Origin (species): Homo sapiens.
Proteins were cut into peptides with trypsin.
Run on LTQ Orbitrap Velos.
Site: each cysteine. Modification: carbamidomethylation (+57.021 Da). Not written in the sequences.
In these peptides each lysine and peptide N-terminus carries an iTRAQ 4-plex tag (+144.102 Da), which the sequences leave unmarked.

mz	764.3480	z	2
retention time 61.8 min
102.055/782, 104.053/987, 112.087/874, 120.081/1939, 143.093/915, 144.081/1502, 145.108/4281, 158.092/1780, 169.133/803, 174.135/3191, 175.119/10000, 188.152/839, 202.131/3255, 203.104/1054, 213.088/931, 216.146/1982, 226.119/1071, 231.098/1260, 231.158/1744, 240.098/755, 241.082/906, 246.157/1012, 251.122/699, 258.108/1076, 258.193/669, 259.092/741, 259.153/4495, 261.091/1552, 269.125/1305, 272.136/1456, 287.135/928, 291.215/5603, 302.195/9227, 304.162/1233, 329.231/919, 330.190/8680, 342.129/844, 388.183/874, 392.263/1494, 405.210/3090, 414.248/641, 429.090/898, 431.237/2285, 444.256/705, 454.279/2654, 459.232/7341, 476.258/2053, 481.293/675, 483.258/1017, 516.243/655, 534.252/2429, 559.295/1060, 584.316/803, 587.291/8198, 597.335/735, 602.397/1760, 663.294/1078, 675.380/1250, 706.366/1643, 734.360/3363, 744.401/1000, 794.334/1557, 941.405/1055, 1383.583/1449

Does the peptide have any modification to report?
None.

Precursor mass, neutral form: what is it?
First m/z − 1.00728, then × 2: 1526.681 Da.

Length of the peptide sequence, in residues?
The peptide has 12 residues.

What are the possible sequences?
GGAEQFMEETER
Chance of being right: 0.99
Other possibilities: -

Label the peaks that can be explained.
[(175.119, "y1"), (302.195, "a3"), (330.190, "b3"), (587.291, "b5"), (459.232, "b4"), (259.153, "b2"), (145.108, "intact tag"), (734.360, "b6"), (202.131, "b1"), (174.135, "a1"), (405.210, "y3"), (534.252, "y4"), (431.237, "a4"), (120.081, "imm F"), (158.092, "y1-NH3"), (231.158, "a2"), (706.366, "a6"), (794.334, "y6"), (261.091, "internal ME"), (231.098, "internal ET"), (304.162, "y2"), (663.294, "y5"), (258.108, "internal EQ"), (559.295, "a5"), (941.405, "y7"), (203.104, "internal ET-CO"), (104.053, "imm M"), (213.088, "internal ET-H2O"), (287.135, "y2-NH3"), (241.082, "internal EE-H2O"), (112.087, "imm R-NH3"), (388.183, "y3-NH3"), (102.055, "imm E"), (240.098, "internal EQ-H2O"), (259.092, "internal EE"), (516.243, "y4-H2O")]

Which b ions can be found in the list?
b1, b2, b3, b4, b5 and b6.